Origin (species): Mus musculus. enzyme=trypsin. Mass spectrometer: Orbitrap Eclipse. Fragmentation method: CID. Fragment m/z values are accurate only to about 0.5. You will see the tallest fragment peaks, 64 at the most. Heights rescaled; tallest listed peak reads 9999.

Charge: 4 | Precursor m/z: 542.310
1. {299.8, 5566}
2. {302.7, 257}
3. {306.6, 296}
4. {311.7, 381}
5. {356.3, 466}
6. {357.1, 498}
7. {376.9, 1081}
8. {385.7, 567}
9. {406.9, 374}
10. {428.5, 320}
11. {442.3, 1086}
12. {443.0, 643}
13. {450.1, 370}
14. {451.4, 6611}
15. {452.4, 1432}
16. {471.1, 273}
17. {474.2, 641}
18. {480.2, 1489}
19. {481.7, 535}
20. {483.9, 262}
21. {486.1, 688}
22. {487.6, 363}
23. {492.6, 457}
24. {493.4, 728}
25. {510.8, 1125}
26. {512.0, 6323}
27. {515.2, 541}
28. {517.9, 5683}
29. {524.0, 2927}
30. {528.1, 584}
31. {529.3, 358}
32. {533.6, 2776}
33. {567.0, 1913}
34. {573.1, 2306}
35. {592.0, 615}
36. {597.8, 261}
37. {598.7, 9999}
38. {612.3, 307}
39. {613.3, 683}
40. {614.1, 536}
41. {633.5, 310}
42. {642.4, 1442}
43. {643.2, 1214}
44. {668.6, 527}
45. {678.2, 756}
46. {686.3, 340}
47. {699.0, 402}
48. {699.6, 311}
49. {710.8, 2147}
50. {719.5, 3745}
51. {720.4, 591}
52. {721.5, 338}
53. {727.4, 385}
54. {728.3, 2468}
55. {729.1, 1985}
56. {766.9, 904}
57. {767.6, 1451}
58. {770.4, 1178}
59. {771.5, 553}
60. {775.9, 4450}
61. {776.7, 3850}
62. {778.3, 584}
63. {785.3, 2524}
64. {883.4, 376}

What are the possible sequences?
(tmtpro)-FC(cam)TGLTQIETLFK(tmtpro) (prob. 99%)

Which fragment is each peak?
y2(2+) 299.8, y1 451.4, y6(2+) 528.1, y7(2+) 592.0, y2 598.7, b2 612.3, y8(2+) 642.4, y9(2+) 699.0, b10-H2O(2+) 719.5, b4 770.4, b4+i 771.5, b11-H2O(2+) 775.9, b11(2+) 785.3, b5 883.4

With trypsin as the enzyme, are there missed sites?
It has none.

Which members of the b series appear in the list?
b2, b4, b5 and b11.